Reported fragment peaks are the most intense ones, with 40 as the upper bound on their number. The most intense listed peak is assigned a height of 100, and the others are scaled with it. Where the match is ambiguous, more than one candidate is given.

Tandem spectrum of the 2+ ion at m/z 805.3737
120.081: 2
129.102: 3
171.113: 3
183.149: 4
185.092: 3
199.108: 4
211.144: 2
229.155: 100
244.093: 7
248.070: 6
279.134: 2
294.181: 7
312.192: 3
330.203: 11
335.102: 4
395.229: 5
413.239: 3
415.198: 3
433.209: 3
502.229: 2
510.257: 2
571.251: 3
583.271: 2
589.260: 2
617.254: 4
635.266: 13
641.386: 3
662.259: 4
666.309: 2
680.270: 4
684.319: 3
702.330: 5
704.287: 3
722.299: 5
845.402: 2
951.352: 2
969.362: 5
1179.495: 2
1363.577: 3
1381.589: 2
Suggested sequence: SC(+57.02)SPTFSSDPLTTPL (confidence 0.99)
Modifications: carbamidomethylation on C2
Molecular formula: C69H108N16O26S
Bond coverage: 7 of 14
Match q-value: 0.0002
Order taken from the database: S1-C2, P4-F6, S7-D9, P10-L11, P14-L15
Fragment ions: 229.155 y2; 330.203 y3; 641.386 y6; 248.070 b2; 335.102 b3; 680.270 b6; 969.362 b9; 1179.495 b11; 1381.589 b13; 211.144 y2-H2O; 312.192 y3-H2O; 413.239 y4-H2O; 662.259 b6-H2O; 951.352 b9-H2O; 1363.577 b13-H2O; 171.113 PT-CO internal; 185.092 SP internal; 199.108 PT internal; 433.209 SPTF internal; 635.266 PTFSSD internal; 120.081 immonium F

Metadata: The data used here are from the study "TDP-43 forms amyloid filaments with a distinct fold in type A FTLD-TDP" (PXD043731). Sample species: Homo sapiens. The peptides result from digestion with chymotrypsin. The mass spectrometer used was Orbitrap Eclipse, with HCD as the fragmentation method.